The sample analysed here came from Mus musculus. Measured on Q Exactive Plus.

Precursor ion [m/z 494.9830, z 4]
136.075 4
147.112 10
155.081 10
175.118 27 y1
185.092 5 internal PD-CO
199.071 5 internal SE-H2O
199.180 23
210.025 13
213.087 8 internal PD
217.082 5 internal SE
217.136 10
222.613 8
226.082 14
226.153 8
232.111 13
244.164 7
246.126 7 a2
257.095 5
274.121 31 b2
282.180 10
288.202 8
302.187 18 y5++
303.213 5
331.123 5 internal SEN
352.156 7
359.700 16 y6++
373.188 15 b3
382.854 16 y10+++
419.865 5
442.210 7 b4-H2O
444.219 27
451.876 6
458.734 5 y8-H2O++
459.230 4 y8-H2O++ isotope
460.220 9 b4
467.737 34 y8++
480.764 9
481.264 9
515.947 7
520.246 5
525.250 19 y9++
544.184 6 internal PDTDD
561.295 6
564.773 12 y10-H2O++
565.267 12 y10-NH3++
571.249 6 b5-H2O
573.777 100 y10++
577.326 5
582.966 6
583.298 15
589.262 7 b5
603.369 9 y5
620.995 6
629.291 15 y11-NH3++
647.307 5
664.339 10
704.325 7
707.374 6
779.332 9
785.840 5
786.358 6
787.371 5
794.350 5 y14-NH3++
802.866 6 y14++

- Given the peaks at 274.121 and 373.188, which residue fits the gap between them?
  The gap equals 99.067 and corresponds to valine (V), which has a residue mass of 99.068.

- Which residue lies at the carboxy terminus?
  Arginine, R.

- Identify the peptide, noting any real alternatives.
  LC[Carbamidomethyl]VSENQPDTDDKSGRR [very high]

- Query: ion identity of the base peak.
  It is y10++ at m/z 573.777: the last 10 residues (PDTDDKSGRR), charge 2+.

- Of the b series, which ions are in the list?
  b2, b3, b4 and b5.

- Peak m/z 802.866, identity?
  The peak at m/z 802.866 is the ion y14++, which here means the last 14 residues (SENQPDTDDKSGRR), charge 2+.

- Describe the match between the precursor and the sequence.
  Expected m/z 494.9827; deviation +0.6 ppm.